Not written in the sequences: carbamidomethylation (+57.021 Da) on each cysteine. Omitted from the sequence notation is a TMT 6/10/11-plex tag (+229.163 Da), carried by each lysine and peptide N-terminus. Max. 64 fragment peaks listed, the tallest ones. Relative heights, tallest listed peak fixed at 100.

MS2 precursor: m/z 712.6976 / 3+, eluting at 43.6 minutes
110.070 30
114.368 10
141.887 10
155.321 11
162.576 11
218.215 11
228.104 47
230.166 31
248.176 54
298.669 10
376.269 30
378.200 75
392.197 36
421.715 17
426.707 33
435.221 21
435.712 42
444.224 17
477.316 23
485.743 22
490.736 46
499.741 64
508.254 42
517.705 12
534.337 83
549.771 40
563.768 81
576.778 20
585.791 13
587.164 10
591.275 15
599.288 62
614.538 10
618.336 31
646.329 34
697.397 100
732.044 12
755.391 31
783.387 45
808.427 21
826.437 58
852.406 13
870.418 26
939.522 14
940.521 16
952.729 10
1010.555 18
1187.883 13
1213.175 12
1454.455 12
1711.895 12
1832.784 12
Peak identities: none
Call: none found

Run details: The sample originates from Mus musculus. Conditions of this sample: run type: fraction series; material: striatum; mixed conditions: vehicle + L-dopa and sitagliptin + L-dopa; fraction: fraction 03. Digestion was done with trypsin. Run on Orbitrap Exploris 240, fragmented with HCD.